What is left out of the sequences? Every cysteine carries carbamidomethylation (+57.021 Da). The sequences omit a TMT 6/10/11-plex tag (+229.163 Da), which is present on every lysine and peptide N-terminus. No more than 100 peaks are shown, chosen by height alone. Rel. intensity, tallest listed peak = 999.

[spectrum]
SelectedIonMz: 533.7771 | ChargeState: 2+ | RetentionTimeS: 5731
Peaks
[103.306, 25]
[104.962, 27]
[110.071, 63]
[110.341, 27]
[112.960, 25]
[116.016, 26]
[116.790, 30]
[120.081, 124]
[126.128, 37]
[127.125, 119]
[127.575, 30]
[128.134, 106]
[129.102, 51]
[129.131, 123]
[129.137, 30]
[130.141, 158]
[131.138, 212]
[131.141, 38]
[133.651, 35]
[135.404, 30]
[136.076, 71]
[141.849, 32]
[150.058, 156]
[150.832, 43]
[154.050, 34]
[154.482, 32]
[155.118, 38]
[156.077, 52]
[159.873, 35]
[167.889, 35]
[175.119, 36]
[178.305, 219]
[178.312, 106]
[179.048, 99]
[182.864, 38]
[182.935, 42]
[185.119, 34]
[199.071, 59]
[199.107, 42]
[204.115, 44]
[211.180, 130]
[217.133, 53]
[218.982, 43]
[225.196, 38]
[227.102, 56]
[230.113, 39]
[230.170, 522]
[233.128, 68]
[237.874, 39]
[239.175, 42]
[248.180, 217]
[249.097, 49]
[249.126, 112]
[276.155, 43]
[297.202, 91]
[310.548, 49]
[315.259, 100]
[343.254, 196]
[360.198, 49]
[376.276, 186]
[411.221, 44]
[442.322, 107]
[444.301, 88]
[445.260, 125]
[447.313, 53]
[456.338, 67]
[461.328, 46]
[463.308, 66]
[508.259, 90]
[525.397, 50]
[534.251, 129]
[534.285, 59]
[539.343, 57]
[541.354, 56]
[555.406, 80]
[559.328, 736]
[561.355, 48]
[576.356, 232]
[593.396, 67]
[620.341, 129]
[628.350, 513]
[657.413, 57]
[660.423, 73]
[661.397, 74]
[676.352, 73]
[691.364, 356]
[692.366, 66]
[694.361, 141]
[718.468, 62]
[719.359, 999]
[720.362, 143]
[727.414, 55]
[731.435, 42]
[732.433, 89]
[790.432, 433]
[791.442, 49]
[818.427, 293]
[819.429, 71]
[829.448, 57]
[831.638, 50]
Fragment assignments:
150.058  y1 +M
249.126  y2 +V
343.254  b1 +L
444.301  b2 +T
559.328  b3 +D
719.359  b4 +C
818.427  b5 +V
315.259  a1
691.364  a4
790.432  a5
230.170  tag ion
126.128  tag reporter
127.125  tag reporter
128.134  tag reporter
129.131  tag reporter
129.137  tag reporter
130.141  tag reporter
131.138  tag reporter
131.141  tag reporter
692.366  a4 13C
720.362  b4 13C
791.442  a5 13C
819.429  b5 13C
Candidates, best first:
  LTDCVVM, 0.95
Modified residues: only the fixed ones
Chemical formula: C42[13C]4H80N9[15N]O14S2
Monoisotopic mass: 1065.5401 Da
Precursor error: -0.5 ppm
Cleavages seen: 6 of 6
Measured neutral mass: 1065.540 Da
Peptide ends: one end was not made by the enzyme
Order not fixed by the main ion series: none

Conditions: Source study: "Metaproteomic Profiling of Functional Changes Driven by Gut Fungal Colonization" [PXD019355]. Taxonomy: Mus musculus. Experimental condition: material: jejunal tissue. Digestion of the proteins employed trypsin. The peptide ions were fragmented by HCD; the mass spectrometer was Orbitrap Fusion Lumos.